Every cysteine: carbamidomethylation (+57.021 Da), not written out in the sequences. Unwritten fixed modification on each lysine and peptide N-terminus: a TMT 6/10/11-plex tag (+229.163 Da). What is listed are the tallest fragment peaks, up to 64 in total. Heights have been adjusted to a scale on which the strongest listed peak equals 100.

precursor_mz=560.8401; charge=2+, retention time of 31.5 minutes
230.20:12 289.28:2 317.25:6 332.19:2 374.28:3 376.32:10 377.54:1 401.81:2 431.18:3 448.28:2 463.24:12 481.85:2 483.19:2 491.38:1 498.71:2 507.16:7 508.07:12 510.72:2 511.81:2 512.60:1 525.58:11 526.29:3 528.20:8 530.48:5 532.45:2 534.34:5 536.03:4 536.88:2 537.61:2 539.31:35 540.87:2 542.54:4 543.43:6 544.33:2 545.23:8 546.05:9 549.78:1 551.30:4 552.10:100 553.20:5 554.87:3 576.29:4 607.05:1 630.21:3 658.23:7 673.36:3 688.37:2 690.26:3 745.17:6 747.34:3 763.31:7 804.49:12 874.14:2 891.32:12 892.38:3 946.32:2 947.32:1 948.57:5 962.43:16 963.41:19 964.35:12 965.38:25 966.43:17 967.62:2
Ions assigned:
317.25  b1
376.32  y1
431.18  b3
463.24  y2
528.20  b4-NH3
545.23  b4
552.10  precursor-H2O^2+
576.29  y3
658.23  b5
673.36  y4-NH3
690.26  y4
745.17  b6
747.34  y5
804.49  y6
Top hit: SGGNLSK
Confidence: 99%
Other contenders: none close
PTMs: only the fixed ones; Formula: C42[13C]8H87N11[15N]2O15; Bond coverage: 6 of 6; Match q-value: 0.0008; Source protein: Kinase suppressor of Ras 2 (Ksr2, Q3UVC0); Observed mass: 1119.666 Da

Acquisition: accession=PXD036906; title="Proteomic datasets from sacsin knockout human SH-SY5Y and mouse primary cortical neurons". Organism: Mus musculus. Protease for the digest: trypsin. The experiment used CID for fragmentation. Fragment tolerance: 0.5 m/z.